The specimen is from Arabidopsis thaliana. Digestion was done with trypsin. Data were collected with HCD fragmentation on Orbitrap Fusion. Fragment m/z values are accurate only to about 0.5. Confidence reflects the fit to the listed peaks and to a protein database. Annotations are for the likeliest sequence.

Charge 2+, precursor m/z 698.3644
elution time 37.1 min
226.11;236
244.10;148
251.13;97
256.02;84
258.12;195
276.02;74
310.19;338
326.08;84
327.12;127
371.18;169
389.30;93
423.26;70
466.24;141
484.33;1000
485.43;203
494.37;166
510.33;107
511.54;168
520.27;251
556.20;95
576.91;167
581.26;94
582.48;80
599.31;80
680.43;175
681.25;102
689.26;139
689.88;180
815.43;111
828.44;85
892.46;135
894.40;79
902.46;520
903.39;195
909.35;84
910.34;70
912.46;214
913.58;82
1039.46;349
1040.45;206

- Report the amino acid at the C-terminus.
  Arginine (R).

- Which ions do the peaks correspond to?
  y4	484.33
y5	599.31
y7	815.43
y8	902.46
y9	1039.46
y9(2+)	520.27
y10(2+)	576.91
b3	244.10
b5	494.37
b6	581.26
b9	912.46
b3-18	226.11
b9-18	894.40
a5 or y4-18	466.24
p-18(2+)	689.26
y4 iso1	485.43
y8 iso1	903.39
b9 iso1	913.58
y9 iso1	1040.45

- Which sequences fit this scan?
  GSVLHSESDPLVR, probability 0.99